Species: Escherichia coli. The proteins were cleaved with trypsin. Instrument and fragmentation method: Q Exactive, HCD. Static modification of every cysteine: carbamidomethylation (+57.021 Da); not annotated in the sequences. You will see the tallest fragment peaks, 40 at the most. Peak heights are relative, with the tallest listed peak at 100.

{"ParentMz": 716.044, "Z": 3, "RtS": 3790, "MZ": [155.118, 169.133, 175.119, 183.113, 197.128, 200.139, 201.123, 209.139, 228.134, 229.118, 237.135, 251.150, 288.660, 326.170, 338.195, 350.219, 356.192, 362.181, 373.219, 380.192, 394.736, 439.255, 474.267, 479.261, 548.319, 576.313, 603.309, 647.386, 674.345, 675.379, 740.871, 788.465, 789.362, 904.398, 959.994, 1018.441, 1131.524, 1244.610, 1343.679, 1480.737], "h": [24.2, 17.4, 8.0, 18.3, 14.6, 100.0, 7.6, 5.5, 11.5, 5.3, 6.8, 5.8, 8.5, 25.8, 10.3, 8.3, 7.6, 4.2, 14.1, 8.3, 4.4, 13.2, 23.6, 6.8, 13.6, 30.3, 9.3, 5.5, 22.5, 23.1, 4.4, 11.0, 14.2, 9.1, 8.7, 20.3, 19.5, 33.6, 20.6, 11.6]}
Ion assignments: 169.133 is int(PV-CO), 175.119 is y1, 197.128 is int(PV), 200.139 is a2, 201.123 is int(VE-CO), 209.139 is int(HV-CO), 228.134 is b2, 229.118 is int(VE), 237.135 is int(HV), 251.150 is int(LH), 326.170 is int(PVE), 350.219 is int(LHV), 356.192 is y3-NH3, 362.181 is int(ELH-H2O), 373.219 is y3, 380.192 is int(ELH), 439.255 is int(IPVE), 474.267 is y4, 479.261 is int(VELH), 576.313 is int(PVELH), 603.309 is y5, 674.345 is y6, 675.379 is int(PVELHV), 740.871 is y13²⁺, 904.398 is y8, 959.994 is y17²⁺, 1018.441 is y9, 1131.524 is y10, 1244.610 is y11, 1343.679 is y12, 1480.737 is y13
Assignment: NIPVELHVLLNDDAETPTR
Confidence in the match: very strong
Molecular formula: C93H152N26O32 | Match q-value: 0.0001 | Measured neutral mass: 2145.110 Da | Stretches of unproven order: N1-I2, P3-L6, P17-T18